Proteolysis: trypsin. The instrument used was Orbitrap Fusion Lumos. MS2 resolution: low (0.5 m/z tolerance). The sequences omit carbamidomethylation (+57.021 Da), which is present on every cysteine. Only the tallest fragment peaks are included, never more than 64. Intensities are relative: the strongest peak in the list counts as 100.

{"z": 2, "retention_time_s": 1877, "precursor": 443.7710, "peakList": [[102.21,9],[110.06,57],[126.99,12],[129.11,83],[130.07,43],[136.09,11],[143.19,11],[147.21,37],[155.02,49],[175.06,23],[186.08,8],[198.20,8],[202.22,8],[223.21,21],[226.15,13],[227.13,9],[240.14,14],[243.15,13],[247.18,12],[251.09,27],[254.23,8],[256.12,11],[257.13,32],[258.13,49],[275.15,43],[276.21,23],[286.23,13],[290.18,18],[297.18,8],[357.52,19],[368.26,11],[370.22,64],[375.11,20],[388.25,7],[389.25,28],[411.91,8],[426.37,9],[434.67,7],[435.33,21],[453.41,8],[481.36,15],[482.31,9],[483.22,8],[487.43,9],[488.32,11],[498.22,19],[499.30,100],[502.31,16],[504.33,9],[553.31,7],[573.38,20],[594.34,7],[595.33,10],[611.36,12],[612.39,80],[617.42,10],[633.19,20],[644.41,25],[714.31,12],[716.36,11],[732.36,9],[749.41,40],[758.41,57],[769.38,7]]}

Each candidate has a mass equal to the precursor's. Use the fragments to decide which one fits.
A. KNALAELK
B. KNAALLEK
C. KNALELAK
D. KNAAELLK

Candidate B, KNAALLEK.

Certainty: high, 99%
Labelled peaks:
129.11  y1-H2O
758.41  y7
258.13  y2-H2O
147.21  y1
389.25  y3
644.41  y6
276.21  y2
573.38  y5
498.22  b5
502.31  y4
481.36  b5-NH3
226.15  b2-NH3
243.15  b2
286.23  a3
611.36  b6
368.26  b4-NH3
297.18  b3-NH3
594.34  b6-NH3